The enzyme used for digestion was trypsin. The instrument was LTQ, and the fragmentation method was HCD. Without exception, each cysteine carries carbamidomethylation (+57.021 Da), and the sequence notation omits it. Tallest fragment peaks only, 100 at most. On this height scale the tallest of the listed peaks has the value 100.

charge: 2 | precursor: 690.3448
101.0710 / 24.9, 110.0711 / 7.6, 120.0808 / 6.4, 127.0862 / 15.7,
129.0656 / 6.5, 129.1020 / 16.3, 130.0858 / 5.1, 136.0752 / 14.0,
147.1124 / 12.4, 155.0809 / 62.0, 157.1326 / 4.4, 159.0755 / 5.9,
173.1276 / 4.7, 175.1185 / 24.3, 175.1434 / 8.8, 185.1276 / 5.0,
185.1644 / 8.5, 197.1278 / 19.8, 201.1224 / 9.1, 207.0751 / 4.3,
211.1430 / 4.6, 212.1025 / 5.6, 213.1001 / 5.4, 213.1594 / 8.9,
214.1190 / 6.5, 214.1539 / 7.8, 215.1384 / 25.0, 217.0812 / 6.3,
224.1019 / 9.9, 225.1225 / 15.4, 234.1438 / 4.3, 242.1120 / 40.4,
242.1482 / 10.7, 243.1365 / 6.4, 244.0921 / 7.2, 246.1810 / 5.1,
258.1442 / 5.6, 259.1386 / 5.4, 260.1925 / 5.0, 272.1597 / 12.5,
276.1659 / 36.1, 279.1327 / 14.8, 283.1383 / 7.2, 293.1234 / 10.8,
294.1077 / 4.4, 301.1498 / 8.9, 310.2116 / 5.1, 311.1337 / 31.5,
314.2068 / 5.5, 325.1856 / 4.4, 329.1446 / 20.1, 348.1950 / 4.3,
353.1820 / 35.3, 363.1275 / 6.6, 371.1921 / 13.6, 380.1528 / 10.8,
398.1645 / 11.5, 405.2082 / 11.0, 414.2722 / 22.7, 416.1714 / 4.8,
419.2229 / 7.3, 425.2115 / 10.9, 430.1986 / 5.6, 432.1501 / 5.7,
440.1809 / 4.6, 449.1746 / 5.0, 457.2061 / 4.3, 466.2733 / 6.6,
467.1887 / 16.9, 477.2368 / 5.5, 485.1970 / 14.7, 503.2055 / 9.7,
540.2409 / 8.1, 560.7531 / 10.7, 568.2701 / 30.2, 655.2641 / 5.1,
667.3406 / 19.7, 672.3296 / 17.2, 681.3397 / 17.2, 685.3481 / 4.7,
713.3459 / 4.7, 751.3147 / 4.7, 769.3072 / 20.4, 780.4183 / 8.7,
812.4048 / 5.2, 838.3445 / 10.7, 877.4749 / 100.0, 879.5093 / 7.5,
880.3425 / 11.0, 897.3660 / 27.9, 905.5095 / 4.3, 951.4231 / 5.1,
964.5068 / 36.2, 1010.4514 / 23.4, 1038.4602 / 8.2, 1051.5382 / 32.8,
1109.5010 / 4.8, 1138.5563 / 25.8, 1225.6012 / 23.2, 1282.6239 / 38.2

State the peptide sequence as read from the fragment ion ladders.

Converting the precursor at m/z 690.3448 (2+) to neutral mass gives 1378.675 Da.

The y series is read from the C-terminus and starts from water plus a proton (19.018):
y1 175.1185: +156.1007 = R
y2 276.1659: +101.0474 = T
y3 405.2082: +129.0423 = E
y4 568.2701: +163.0619 = Y
y5 667.3406: +99.0705 = V
y6 780.4183: +113.0777 = L/I
y7 877.4749: +97.0566 = P
y8 964.5068: +87.0319 = S
y9 1051.5382: +87.0314 = S
y11 1225.6012: +174.0630 = possibly S + S
y12 1282.6239: +57.0227 = G
Step from the final y ion to the whole peptide (MH+): 97.06 = P

The b series goes from the N-terminus, and its starting value is a proton (1.007):
b2 155.0809: +154.0736 = maybe G + P; order not shown
b3 242.1120: +87.0311 = S
b4 329.1446: +87.0326 = S
b5 416.1714: +87.0268 = S
b6 503.2055: +87.0341 = S
b8 713.3459: +210.1404 = maybe L/I + P; order not shown
b9 812.4048: +99.0589 = V

The match is PGSSSSPIVYETR (calculated mass 1378.673 Da). The mass differences alone cannot distinguish L from I.

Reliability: 0.99
Labelled peaks:
ion	m/z
y1 +R	175.1185
y2 +T	276.1659
y3 +E	405.2082
y4 +Y	568.2701
y5 +V	667.3406
y6 +I	780.4183
y7 +P	877.4749
y8 +S	964.5068
y9 +S	1051.5382
y11 +SS	1225.6012
y12 +G	1282.6239
b2 +PG	155.0809
b3 +S	242.1120
b4 +S	329.1446
b5 +S	416.1714
b6 +S	503.2055
b8 +PI	713.3459
b9 +V	812.4048
y2-NH3	259.1386
b3-H2O	224.1019
b4-H2O	311.1337
b5-H2O	398.1645
b6-H2O	485.1970
a2	127.0862
a3	214.1190
a4	301.1498
a8	685.3481
precursor-H2O²⁺	681.3397
int(IV-CO)	185.1644
int(PI)	211.1430
int(IV)	213.1594
int(PIV)	310.2116
immonium Y	136.0752